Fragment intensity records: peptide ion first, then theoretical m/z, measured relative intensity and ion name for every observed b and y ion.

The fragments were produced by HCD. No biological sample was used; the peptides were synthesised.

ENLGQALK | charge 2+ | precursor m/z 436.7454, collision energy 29
147.113 33 y1
244.093 18 b2
260.197 18 y2
315.203 7 y6(2+)
331.234 29 y3
357.177 1 b3
372.224 1 y7(2+)
459.293 13 y4
516.314 100 y5
542.257 1 b5
613.294 1 b6
629.398 39 y6
743.441 5 y7

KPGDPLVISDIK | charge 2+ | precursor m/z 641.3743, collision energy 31
147.113 52 y1
226.155 17 b2
260.197 100 y2
283.176 3 b3
354.208 2 b7(2+)
375.224 8 y3
398.203 56 b4
410.750 3 b8(2+)
442.776 3 y8(2+)
454.266 1 b9(2+)
462.256 23 y4
495.256 2 b5
511.779 3 b10(2+)
575.340 21 y5
577.327 35 y11(2+)
608.340 9 b6
674.408 9 y6
707.409 28 b7
787.492 3 y7
820.493 12 b8
884.545 72 y8
907.525 3 b9
999.572 6 y9
1022.552 84 b10
1056.594 24 y10
1135.636 19 b11
1153.646 51 y11

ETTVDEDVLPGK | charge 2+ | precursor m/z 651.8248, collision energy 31
147.113 9 y1
204.134 8 y2
231.098 6 b2
301.187 100 y3
332.145 3 b3
414.271 15 y4
513.340 5 y5
546.241 1 b5
587.304 1 y11(2+)
628.366 5 y6
757.409 8 y7
790.310 1 b7
872.436 38 y8
971.504 9 y9
1072.552 10 y10

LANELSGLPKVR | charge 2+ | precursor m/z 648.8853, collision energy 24
175.119 9 y1
185.128 6 b2
274.187 2 y2
299.171 13 b3
428.214 35 b4
499.335 56 y4
499.803 7 y9(2+)
541.298 21 b5
556.825 69 y10(2+)
592.343 26 y11(2+)
612.419 7 y5
628.330 7 b6
669.441 44 y6
685.352 3 b7
756.473 100 y7
798.436 7 b8
869.557 49 y8
998.599 13 y9
1112.642 7 y10
1122.652 6 b11

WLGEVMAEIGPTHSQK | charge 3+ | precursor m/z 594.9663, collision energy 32
147.113 6 y1
275.171 3 y2
300.171 16 b2
349.185 9 y6(2+)
362.203 11 y3
377.696 16 y7(2+)
434.238 10 y8(2+)
486.235 4 b4
498.759 3 y9(2+)
499.262 13 y4
534.278 10 y10(2+)
585.303 4 b5
599.798 16 y11(2+)
600.310 12 y5
649.332 12 y12(2+)
697.363 38 y6
713.853 4 y13(2+)
716.344 5 b6
742.364 30 y14(2+)
754.384 100 y7
787.381 5 b7
798.906 10 y15(2+)
867.468 40 y8
916.423 4 b8
996.511 24 y9
1067.548 31 y10
1198.589 15 y11
1297.657 2 y12

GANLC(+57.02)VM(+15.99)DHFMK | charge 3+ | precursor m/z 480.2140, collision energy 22
129.066 23 b2
147.113 11 y1
243.109 11 b3
356.193 3 b4
412.675 5 y6(2+)
462.209 16 y7(2+)
542.225 69 y8(2+)
598.767 48 y9(2+)
655.788 100 y10(2+)
824.343 4 y6
923.411 3 y7
1083.442 3 y8

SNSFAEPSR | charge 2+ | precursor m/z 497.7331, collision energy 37
175.119 100 y1
202.082 41 b2
359.204 51 y3
488.246 23 y4
559.283 68 y5
706.352 25 y6
793.384 42 y7